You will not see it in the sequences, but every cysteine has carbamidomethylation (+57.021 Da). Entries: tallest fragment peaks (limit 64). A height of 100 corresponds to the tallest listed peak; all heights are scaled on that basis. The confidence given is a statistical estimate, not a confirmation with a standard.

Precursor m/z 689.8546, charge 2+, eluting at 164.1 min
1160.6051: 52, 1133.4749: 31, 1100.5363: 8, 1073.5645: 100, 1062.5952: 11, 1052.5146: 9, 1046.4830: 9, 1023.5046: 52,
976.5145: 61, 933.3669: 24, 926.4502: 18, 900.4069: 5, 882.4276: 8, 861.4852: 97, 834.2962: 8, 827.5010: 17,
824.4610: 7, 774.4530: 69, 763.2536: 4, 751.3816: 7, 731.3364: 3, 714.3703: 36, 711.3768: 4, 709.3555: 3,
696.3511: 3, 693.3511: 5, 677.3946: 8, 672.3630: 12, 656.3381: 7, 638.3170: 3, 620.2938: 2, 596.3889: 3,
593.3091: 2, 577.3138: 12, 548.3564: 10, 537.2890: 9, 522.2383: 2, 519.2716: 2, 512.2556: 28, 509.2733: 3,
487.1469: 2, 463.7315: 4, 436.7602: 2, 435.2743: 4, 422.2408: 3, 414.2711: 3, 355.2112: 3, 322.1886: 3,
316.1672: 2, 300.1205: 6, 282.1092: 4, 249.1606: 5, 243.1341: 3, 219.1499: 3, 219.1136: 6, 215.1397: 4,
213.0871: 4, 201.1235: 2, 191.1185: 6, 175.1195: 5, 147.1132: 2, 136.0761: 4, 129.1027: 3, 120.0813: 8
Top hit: AFSPDSPEILFR (99%)
Mods: none
Molecular formula: C64H95N15O19
Calculated monoisotopic mass: 1377.6929 Da
Precursor error: +1.3 ppm
Explained intensity: 55%
Bonds covered: 10 of 11
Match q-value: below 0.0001
Marked peaks:
mz,ion
175.12,y1
322.19,y2
435.27,y3
548.36,y4
677.39,y5
774.45,y6
861.49,y7
976.51,y8
1073.56,y9
537.29,y9(2+)
1160.61,y10
219.11,b2
422.24,y7-H2O(2+)
191.12,a2
213.09,int. PD
215.14,int. EI-CO
243.13,int. EI
282.11,int. SPD-H2O
300.12,int. SPD
120.08,imm(F)

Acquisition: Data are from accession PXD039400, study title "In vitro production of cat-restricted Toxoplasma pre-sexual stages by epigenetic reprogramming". The study's record names Homo sapiens and Toxoplasma gondii RH. The sample: strain: RH AP2XII-1 mAID / AP2XI-2 mAID; material: infected human foreskin fibroblast cells; genotype: AP2XII-1 and AP2XI-2 conditional double knockdown (auxin-inducible degron); treatment: indole-3-acetic acid (AP2 depletion); time: 48 h; medium: DMEM with 10% fetal bovine serum. The protein sample was treated with trypsin for digestion. The spectra were recorded on Q Exactive HF.